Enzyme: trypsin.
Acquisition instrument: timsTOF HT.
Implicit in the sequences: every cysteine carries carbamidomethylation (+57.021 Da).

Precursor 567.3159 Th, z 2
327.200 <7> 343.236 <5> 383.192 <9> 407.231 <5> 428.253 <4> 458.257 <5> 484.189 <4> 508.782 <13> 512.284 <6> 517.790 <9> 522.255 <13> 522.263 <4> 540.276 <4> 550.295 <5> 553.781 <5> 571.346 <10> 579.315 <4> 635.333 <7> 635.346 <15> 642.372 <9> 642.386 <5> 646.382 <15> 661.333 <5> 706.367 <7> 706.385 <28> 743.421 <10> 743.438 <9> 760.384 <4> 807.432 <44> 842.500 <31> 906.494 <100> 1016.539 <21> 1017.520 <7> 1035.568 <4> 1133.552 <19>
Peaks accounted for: 407.23 [y3], 522.26 [y4], 635.35 [y5], 706.39 [y6], 807.43 [y7], 906.49 [y8], 428.25 [b4], 343.24 [y3-CH4SO], 571.35 [y5-CH4SO], 642.39 [y6-CH4SO], 743.44 [y7-CH4SO], 842.50 [y8-CH4SO], 508.78 [y9-H2O++]
Peptide call: VQVTALDM[+15.9949]LK
Probability correct: 0.99
Mass error: +0.9 ppm
Matched intensity: 60%
Backbone bonds with an ion: 6 of 9
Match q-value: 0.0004
Neutral mass: 1132.617 Da